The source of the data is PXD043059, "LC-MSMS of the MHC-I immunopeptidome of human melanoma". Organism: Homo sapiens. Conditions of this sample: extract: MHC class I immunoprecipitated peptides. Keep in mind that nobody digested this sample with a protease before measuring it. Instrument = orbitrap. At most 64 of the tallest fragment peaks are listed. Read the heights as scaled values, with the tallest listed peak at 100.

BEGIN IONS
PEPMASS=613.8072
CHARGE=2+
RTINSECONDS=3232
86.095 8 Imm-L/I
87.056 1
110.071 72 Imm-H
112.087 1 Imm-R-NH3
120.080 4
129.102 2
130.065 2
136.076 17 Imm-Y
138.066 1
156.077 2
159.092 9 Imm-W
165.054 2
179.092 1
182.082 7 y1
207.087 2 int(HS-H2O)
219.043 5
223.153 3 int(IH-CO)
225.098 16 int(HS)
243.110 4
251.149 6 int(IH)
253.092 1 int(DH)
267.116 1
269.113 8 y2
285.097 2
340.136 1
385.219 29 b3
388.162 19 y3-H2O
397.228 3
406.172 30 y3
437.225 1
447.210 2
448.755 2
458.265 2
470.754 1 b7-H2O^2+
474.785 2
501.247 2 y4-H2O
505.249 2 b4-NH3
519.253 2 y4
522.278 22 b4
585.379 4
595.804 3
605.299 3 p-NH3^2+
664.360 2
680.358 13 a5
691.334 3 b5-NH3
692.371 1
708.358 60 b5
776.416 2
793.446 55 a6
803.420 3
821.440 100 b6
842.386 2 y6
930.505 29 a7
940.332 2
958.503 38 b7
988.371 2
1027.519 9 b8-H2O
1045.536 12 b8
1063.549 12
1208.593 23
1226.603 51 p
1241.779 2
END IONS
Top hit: RLDHWIHSY
Estimated confidence: secure
Lower-ranked matches: none close
Modified residues: none
Elemental formula: C57H79N17O14
Calculated mass: 1225.5992 Da
Precursor mass error: +0.5 ppm
Bond coverage: 6 of 8
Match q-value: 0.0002
Source protein: 1-phosphatidylinositol 4,5-bisphosphate phosphodiesterase delta-3 (PLCD3, Q8N3E9)
Order not fixed by the main ion series: R1-D3